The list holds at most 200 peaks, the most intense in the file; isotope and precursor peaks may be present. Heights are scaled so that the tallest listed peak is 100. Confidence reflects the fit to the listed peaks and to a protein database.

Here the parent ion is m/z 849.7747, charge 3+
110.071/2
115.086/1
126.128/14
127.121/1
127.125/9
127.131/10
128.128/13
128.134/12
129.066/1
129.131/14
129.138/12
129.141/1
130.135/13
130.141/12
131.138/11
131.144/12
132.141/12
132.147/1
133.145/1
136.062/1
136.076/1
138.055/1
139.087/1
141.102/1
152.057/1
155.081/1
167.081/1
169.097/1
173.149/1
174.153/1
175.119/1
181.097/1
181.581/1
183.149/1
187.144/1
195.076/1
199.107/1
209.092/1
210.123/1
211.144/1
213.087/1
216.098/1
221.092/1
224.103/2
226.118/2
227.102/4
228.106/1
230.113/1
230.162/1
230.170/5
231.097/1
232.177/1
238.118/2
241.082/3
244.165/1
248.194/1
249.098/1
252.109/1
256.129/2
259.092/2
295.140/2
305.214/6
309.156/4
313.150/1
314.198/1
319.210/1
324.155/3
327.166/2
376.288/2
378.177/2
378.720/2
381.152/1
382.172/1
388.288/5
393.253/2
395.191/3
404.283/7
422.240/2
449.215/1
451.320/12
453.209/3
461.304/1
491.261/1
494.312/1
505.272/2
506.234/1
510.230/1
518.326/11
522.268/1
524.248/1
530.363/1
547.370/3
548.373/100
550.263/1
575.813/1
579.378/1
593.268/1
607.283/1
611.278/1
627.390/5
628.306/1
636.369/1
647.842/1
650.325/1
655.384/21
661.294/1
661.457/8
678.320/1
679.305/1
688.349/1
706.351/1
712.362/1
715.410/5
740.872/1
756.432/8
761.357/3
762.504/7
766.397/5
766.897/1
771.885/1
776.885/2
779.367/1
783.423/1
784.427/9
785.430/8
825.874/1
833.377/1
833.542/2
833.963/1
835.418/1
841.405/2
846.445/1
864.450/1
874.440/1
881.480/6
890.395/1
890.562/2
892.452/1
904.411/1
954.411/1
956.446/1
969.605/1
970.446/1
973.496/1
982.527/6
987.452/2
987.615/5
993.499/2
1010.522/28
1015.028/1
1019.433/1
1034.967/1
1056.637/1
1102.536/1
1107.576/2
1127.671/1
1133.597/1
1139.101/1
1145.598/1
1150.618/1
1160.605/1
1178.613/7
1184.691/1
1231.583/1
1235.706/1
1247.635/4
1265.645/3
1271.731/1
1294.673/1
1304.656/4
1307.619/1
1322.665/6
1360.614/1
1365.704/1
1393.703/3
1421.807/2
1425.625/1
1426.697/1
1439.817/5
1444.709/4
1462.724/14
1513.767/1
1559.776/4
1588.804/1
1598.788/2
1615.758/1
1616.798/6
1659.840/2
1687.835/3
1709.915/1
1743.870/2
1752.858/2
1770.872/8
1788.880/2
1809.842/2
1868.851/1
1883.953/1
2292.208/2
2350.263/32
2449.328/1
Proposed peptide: (tmtpro)-VNHEPEPASGAS(ph)PGATIPK(tmtpro)
Conf.: 99%
Other contenders: none
Modified residues: a TMTpro tag on the N-terminus, phosphorylation on S12 and a TMTpro tag on K19
Calculated mass: 2546.3027 Da
Precursor mass error: -0.2 ppm
Intensity explained: 74%
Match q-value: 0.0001
Source protein: Myc box-dependent-interacting protein 1 (Bin1, O08539)
Protein positions: 313-331
Protein's organism: Mus musculus
Precursor neutral mass: 2546.302 Da
Order not fixed by the main ion series: none
Annotation: Imm-H at 110.071, reporter at 126.128, reporter at 127.121, reporter at 127.125, reporter at 127.131, reporter at 128.128, reporter at 128.134, int. GA at 129.066, reporter at 129.131, reporter at 129.138, reporter at 129.141, reporter at 130.135, reporter at 130.141, reporter at 131.138, reporter at 131.144, reporter at 132.141, reporter at 132.147, reporter at 133.145, int. PA-CO at 141.102, int. PG at 155.081, int. PA at 169.097, int. IP-CO at 183.149, int. EP-CO at 199.107, int. EP-H2O at 209.092, int. IP at 211.144, int. ASG at 216.098, int. PGA at 226.118, int. EP at 227.102, int. EP 13C at 228.106, int. GAT at 230.113, int. PAS-H2O at 238.118, int. NH at 252.109, int. PAS at 256.129, whole tag at 305.214, int. PASG at 313.150, int. PEP at 324.155, int. PGAT at 327.166, a1 at 376.288, int. NHE at 381.152, int. PEPA at 395.191, b1 at 404.283, y1 at 451.320, y7++ at 494.312, b2 at 518.326, y2-H2O at 530.363, y2 at 548.373, a3 at 627.390, y11-H3PO4++ at 636.369, b3 at 655.384, y3 at 661.457, b11-H2O++ at 688.349, y12-NH3++ at 712.362, a4 at 756.432, y4 at 762.504, b4 at 784.427, b4 13C at 785.430, y5 at 833.542, b5-NH3 at 864.450, b5 at 881.480, y6 at 890.562, y7-H2O at 969.605, a6 at 982.527, y7 at 987.615, b6-NH3 at 993.499, b6 at 1010.522, y8-H3PO4 at 1056.637, b7 at 1107.576, y9-H3PO4 at 1127.671, a8 at 1150.618, b8-H2O at 1160.605, b8 at 1178.613, y10-H3PO4 at 1184.691, b9-H2O at 1247.635, b9 at 1265.645, y11-H3PO4 at 1271.731, a10 at 1294.673, b10-H2O at 1304.656, b10 at 1322.665, a11 at 1365.704, b11 at 1393.703, y13-H3PO4 at 1439.817, b12-H3PO4 at 1462.724, b13-H3PO4 at 1559.776, b14-H3PO4 at 1616.798, b15-H3PO4 at 1687.835, b16-H3PO4 at 1788.880, b16-H2O at 1868.851

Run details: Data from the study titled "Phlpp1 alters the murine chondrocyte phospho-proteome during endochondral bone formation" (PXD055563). Sample from Mus musculus. Sample details: material: chondrocytes; extract: phosphopeptide enriched (Fe-NTA); fraction: 05. For digestion, trypsin was used. MS instrument: Orbitrap Fusion Lumos.